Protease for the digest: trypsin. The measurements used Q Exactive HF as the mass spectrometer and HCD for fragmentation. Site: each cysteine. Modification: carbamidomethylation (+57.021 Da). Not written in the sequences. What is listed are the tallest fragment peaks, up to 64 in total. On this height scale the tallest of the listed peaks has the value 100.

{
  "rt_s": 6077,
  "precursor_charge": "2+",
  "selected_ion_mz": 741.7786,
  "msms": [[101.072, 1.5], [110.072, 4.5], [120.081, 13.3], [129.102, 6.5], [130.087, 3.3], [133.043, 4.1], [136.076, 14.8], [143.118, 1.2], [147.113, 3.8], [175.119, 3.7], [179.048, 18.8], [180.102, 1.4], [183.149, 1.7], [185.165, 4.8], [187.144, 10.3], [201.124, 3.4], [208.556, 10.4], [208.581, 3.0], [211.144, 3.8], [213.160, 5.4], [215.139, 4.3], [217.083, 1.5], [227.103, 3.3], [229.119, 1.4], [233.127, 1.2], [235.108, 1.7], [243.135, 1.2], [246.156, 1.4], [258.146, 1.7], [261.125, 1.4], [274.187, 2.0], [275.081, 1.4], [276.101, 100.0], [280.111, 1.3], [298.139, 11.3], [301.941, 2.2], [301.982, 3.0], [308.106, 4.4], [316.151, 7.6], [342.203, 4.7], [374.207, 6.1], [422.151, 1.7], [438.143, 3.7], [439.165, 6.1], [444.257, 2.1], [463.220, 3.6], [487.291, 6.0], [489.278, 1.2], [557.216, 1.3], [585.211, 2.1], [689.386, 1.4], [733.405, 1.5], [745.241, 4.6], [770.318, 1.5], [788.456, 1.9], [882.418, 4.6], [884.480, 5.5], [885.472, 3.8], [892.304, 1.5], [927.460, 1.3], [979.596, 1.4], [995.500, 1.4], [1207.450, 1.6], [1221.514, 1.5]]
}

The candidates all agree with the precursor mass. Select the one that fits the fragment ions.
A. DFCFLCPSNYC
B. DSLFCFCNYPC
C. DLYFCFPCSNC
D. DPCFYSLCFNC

B, DSLFCFCNYPC. Match counts for b and y ions: 1 for A, 7 for B, 2 for C and 1 for D.

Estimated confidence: 0.99
Ion assignments: y1 +C (179.05); y2 +P (276.10); y3 +Y (439.17); b3 +DSL (316.15); b4 +F (463.22); b6 +CF (770.32); b9 +CNY (1207.45); b3-H2O (298.14); internal-SL (201.12); internal-YP-CO (233.13); internal-YP (261.13); internal-CN (275.08); internal-FC-CO (280.11); internal-FC (308.11); internal-FCN (422.15); internal-CNY (438.14); internal-FCNY (585.21); Imm-F (120.08); Imm-C(cam) (133.04); Imm-Y (136.08)